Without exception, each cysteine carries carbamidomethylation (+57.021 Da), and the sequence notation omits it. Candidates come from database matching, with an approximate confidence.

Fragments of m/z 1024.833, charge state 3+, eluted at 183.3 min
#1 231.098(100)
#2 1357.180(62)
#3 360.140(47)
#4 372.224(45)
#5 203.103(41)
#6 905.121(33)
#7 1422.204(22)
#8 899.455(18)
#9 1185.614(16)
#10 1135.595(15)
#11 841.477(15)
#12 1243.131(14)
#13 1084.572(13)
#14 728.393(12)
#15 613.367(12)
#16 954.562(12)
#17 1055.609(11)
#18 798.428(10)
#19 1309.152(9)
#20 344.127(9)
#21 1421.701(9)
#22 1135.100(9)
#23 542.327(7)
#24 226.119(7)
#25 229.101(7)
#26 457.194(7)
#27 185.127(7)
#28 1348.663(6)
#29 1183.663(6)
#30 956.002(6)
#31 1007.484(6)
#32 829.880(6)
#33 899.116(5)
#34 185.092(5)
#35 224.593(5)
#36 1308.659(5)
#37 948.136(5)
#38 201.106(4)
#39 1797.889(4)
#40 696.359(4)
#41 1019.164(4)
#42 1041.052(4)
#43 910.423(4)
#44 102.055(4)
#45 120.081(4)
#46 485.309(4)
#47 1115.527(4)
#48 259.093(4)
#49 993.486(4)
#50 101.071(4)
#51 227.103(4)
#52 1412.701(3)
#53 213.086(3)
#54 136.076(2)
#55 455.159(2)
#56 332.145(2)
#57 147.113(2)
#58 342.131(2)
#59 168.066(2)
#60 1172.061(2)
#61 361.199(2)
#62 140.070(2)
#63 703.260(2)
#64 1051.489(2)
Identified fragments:
| m/z | ion |
|---|---|
| 101.071 | immonium Q |
| 102.055 | immonium E |
| 120.081 | immonium F |
| 147.113 | y1 |
| 201.106 | int. PM-CO |
| 203.103 | a2 |
| 213.086 | b2-H2O |
| 226.119 | int. PQ |
| 227.103 | int. EP |
| 229.101 | int. PM |
| 231.098 | b2 |
| 259.093 | int. EE |
| 332.145 | a3 |
| 342.131 | b3-H2O |
| 344.127 | int. PMD |
| 360.140 | b3 |
| 372.224 | y3 |
| 457.194 | b4 |
| 485.309 | y4 |
| 542.327 | y5 |
| 613.367 | y6 |
| 703.260 | b6 |
| 728.393 | y7 |
| 841.477 | y8 |
| 899.455 | y16++ |
| 905.121 | y25+++ |
| 948.136 | y26+++ |
| 954.562 | y9 |
| 956.002 | y17++ |
| 1019.164 | precursor-NH3+++ |
| 1041.052 | y19++ |
| 1055.609 | y10 |
| 1084.572 | y20++ |
| 1135.100 | y21++ |
| 1135.595 | y21++ isotope |
| 1183.663 | y11 |
| 1185.614 | y22++ |
| 1243.131 | y23++ |
| 1308.659 | y24++ |
| 1309.152 | y24++ isotope |
| 1348.663 | y25-NH3++ |
| 1357.180 | y25++ |
| 1412.701 | y26-H2O++ |
| 1421.701 | y26++ |
| 1422.204 | y26++ isotope |
Possible sequences: {"TEEPMDTTSAVIHSENFQTLLDAGLPQK": "99%"}
Monoisotopic mass: 3071.4757 Da; Explained intensity: 89%; Bonds covered: 20 of 27; Protein match: Heterogeneous nuclear ribonucleoprotein Q (SYNCRIP, O60506); Protein positions: 11-38; Measured neutral mass: 3071.477 Da

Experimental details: The biological source of the sample is Homo sapiens. The sample: material: cells; strain: 143B.TK- and its rho0 derivative (mixed); method: SILAC labelling, Q Exactive; silac mix: rho0 cells versus parental 143B.TK- cells. MS/MS fragmentation: HCD.